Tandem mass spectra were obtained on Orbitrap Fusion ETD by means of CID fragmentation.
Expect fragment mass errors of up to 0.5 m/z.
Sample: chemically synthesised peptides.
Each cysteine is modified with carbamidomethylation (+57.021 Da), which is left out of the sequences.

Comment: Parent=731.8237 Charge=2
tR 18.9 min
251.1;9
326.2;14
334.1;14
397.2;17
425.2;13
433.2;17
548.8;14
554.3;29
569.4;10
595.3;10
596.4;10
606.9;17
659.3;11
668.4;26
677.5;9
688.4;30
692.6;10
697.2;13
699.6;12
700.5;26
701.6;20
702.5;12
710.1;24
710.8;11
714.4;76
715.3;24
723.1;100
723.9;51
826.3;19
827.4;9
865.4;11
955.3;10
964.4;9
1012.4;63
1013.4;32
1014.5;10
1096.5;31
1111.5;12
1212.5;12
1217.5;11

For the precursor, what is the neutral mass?
From (m/z − 1.00728) × 2 we get 1461.633 Da.

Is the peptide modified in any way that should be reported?
Yes, the peptide carries dioxidation on M2.

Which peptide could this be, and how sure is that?
SM[Dioxidation]TVGEEQTASYK, probability 90%

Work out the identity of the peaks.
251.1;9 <b2>
326.2;14 <none>
334.1;14 <b3-H2O>
397.2;17 <y3>
425.2;13 <none>
433.2;17 <b4-H2O>
548.8;14 <none>
554.3;29 <none>
569.4;10 <y5>
595.3;10 <none>
596.4;10 <none>
606.9;17 <y11(2+)>
659.3;11 <none>
668.4;26 <none>
677.5;9 <none>
688.4;30 <y12(2+)>
692.6;10 <none>
697.2;13 <y6>
699.6;12 <none>
700.5;26 <none>
701.6;20 <none>
702.5;12 <none>
710.1;24 <none>
710.8;11 <none>
714.4;76 <none>
715.3;24 <none>
723.1;100 <precursor-H2O(2+)>
723.9;51 <none>
826.3;19 <y7>
827.4;9 <y7+i>
865.4;11 <none>
955.3;10 <y8>
964.4;9 <none>
1012.4;63 <y9>
1013.4;32 <y9+i>
1014.5;10 <none>
1096.5;31 <none>
1111.5;12 <y10>
1212.5;12 <y11>
1217.5;11 <none>